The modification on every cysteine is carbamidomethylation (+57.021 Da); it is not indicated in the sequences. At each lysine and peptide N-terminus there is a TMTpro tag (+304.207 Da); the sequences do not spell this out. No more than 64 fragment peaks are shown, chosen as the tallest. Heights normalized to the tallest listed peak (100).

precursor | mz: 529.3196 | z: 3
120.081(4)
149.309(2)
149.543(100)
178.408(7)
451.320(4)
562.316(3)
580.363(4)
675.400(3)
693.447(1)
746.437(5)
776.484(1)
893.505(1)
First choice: AADLAFLEK (0.99)
Molecular formula: C61[13C]14H122N12[15N]4O20 | Calculated mass: 1584.9372 Da | Explained intensity: 18% | Bond coverage: 6 of 8 | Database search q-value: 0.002 | Protein match: Zinc finger and BTB domain-containing protein 41 (ZBTB41, Q5SVQ8) | Order not shown by the fragments: A1-D3
Fragment ions: 120.08 (immonium F), 451.32 (y(1)), 562.32 (b(3)), 580.36 (y(2)), 675.40 (b(4)), 693.45 (y(3)), 746.44 (b(5)), 893.51 (b(6))

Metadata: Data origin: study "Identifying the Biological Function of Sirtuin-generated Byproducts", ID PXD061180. The biological source of the sample is Homo sapiens. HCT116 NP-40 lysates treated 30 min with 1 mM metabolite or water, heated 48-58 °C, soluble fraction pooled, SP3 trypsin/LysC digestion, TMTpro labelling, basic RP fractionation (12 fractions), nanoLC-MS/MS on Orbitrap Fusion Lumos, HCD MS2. Sample conditions: strain: HCT116; material: cell lysate; extract: soluble fraction after 48-58 °C heat gradient; multiplexed treatments: water control, O-acetyl-ADP-ribose, ADP-ribose, nicotinamide, NAD, AMP (1 mM each). The digesting enzyme was trypsin. Setup: Orbitrap Fusion Lumos, HCD.